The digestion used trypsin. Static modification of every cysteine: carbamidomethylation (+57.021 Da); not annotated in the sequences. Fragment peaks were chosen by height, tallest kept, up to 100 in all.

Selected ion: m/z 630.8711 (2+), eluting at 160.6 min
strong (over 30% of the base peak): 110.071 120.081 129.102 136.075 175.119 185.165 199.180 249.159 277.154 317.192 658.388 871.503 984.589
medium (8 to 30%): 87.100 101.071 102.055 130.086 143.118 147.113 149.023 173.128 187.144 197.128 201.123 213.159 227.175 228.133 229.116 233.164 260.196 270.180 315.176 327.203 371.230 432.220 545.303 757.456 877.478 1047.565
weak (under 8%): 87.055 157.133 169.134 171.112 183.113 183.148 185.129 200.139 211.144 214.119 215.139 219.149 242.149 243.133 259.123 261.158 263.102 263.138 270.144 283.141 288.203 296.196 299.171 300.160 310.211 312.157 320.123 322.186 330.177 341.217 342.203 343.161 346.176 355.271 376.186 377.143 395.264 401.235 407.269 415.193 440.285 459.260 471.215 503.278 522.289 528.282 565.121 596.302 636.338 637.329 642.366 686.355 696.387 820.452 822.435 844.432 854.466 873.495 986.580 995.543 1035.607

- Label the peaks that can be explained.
  87.055	N immonium
136.075	Y immonium
175.119	y1
249.159	a2
277.154	b2
317.192	y3
327.203	INV internal
341.217	LIN internal
342.203	LLD internal
415.193	y4-NH3
432.220	y4
440.285	LINV internal
528.282	y5-NH3
545.303	y5
658.388	y6
757.456	y7
854.466	y8-NH3
871.503	y8
984.589	y9

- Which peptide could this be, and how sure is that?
  YLINVLLDAAR [very high, 99%]